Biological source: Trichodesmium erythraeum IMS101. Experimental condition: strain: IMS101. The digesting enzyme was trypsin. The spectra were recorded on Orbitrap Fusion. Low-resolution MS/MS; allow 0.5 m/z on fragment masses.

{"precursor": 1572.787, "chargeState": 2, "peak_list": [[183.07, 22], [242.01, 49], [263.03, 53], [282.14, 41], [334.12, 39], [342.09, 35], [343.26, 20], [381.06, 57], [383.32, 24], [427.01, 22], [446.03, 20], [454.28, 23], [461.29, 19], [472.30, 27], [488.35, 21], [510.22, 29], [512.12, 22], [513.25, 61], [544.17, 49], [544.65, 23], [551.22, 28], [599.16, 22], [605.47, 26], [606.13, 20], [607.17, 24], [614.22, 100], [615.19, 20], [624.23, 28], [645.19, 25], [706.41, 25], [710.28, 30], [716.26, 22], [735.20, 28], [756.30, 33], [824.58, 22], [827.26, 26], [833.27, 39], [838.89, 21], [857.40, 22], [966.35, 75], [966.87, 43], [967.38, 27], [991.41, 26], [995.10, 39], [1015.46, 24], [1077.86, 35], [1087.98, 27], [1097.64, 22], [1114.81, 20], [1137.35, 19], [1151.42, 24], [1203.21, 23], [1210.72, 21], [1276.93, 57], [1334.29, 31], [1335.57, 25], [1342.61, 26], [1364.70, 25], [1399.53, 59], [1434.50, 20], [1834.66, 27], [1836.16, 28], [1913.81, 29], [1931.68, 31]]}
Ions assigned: 614.22: y6, 966.35: y19++, 513.25: y5, 263.03: b2, 1334.29: y12, 1931.68: y19, 1913.81: y19-H2O, 1834.66: y18, 706.41: a6, 1015.46: b9, 716.26: b6-H2O, 857.40: y8, 1097.64: b10-NH3
Plausible peptides: {"YVIQETPLAVVPPSGGSDGWSFQDTPLGAR": 0.90}
Mods: none; Monoisotopic mass: 3143.5564 Da; Bond coverage: 8 of 29; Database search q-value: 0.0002; From protein: Phycobilisome linker polypeptide (Tery_4104, Q10XB2); Precursor neutral mass: 3143.559 Da